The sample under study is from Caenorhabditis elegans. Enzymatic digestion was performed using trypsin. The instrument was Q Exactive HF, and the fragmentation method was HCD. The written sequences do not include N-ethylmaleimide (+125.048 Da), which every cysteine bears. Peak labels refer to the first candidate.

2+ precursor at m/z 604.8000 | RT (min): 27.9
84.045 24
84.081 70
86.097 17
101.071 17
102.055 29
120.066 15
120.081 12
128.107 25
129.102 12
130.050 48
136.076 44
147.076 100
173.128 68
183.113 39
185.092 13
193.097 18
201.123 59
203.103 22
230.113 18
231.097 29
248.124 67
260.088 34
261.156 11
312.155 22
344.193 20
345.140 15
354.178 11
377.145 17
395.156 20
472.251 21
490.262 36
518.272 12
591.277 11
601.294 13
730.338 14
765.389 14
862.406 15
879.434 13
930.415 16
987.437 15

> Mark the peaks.
147.076  y1+
248.124  y2+
490.262  y3+
765.389  y5+
879.434  y6+
201.123  b2+
591.277  b5+
130.050  y1-NH3+
230.113  y2-H2O+
231.097  y2-NH3+
472.251  y3-H2O+
601.294  y4-NH3+
862.406  y6-NH3+
183.113  b2-H2O+
312.155  b3-H2O+
173.128  a2+
344.193  int. K[+114.0429]T
345.140  int. TEN
518.272  int. FQK[+114.0429]
84.045  Imm-E-H2O
101.071  Imm-Q
102.055  Imm-E
120.081  Imm-F

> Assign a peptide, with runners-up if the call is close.
VTENFQK[+114.0429]TQ
Posterior probability: 99%

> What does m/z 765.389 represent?
The signal at m/z 765.389 corresponds to y5+, namely the last 5 residues (FQKTQ), charge 1+.